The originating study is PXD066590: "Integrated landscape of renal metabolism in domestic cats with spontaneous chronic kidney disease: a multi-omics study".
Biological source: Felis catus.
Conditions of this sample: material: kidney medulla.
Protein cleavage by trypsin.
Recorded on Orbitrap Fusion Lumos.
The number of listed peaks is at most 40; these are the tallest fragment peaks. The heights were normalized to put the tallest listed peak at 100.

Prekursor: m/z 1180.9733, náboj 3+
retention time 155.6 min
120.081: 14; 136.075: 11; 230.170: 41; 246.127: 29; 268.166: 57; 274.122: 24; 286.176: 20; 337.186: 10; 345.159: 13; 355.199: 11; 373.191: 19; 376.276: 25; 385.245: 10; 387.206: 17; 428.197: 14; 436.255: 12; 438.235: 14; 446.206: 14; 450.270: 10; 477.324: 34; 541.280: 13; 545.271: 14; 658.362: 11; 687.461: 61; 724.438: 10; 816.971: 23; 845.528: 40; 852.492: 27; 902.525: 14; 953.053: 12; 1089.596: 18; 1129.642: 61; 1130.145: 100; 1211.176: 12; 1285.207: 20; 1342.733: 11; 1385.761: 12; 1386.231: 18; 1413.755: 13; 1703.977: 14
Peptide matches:
1) ATLVC[Carbamidomethyl]LISDFYPSGLTVAWK[TMT6plex]EDGTPITK[TMT6plex] 99%
Modified residues: carbamidomethylation on C5, a TMT 6/10/11-plex tag on K20 and a TMT 6/10/11-plex tag on K28
Formula: C157[13C]8H260N34[15N]2O47S
Calculated mass: 3539.8991 Da
Mass error: -0.3 ppm
Intensity explained: 77%
Cleavages seen: 13 of 27
Fragment assignments: 120.081 immonium F, 136.075 immonium Y, 230.170 intact tag, 246.127 int. C[Carbamidomethyl]L-CO, 268.166 b3-H2O, 274.122 int. C[Carbamidomethyl]L, 286.176 b3, 355.199 int. PSGL, 373.191 int. LVC[Carbamidomethyl], 376.276 y1, 385.245 b4, 387.206 int. C[Carbamidomethyl]LI, 477.324 y2, 545.271 b5, 658.362 b6, 687.461 y4, 816.971 y10²⁺, 845.528 y6, 852.492 y11²⁺, 1089.596 y8, 1129.642 y17²⁺, 1130.145 y17²⁺ 13C, 1211.176 y18²⁺, 1703.977 y11